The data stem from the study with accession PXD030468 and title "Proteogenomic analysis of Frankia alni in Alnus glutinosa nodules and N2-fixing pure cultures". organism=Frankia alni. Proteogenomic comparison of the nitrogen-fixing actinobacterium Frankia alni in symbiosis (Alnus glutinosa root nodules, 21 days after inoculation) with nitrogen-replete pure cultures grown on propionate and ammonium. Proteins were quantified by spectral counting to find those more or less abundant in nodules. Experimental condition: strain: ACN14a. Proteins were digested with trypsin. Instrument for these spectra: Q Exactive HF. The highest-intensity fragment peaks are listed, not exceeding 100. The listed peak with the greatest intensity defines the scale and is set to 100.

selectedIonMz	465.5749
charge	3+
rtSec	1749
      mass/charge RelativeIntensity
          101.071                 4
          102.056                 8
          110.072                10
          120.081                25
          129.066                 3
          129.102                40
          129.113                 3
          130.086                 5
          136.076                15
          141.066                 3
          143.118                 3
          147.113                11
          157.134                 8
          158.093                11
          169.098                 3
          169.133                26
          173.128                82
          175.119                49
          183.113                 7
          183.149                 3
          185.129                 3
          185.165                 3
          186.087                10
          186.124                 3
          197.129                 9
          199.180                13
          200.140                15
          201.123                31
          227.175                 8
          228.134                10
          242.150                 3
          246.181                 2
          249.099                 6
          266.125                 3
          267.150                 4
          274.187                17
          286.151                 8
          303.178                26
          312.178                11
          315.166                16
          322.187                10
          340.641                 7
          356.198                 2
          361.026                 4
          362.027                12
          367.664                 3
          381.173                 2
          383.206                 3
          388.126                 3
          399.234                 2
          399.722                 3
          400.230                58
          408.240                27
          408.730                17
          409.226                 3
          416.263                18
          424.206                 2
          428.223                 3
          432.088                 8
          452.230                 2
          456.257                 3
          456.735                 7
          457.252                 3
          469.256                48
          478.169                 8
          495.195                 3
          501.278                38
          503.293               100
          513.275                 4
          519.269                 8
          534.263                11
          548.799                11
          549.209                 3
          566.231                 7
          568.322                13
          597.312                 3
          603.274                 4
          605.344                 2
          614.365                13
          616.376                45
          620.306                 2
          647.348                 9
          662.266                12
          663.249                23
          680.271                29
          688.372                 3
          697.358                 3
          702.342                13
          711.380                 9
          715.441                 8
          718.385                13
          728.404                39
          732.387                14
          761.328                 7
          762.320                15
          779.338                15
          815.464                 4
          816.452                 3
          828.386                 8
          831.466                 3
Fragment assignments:
175.119  y1+
303.178  y3+
416.263  y4+
503.293  y5+
616.376  y6+
715.441  y7+
266.125  b2+
495.195  b4+
566.231  b5+
680.271  b6+
340.641  b6++
779.338  b7+
158.093  y1-NH3+
286.151  y3-NH3+
399.234  y4-NH3+
249.099  b2-NH3+
478.169  b4-NH3+
549.209  b5-NH3+
662.266  b6-H2O+
663.249  b6-NH3+
761.328  b7-H2O+
762.320  b7-NH3+
381.173  b7-H2O++
101.071  a1+
242.150  LGA internal
110.072  immonium H
129.113  immonium R
Assignment: QHNDANVLSLGAR
How sure: secure
Modifications: none; Precursor error: -2.4 ppm; Explained intensity: 33%; Source protein: Ribose/galactose isomerase (FRAAL1862, Q0RPL9); Organism: Frankia alni; Precursor neutral mass: 1393.703 Da; Order not shown by the fragments: Q1-H2, N3-D4, G11-A12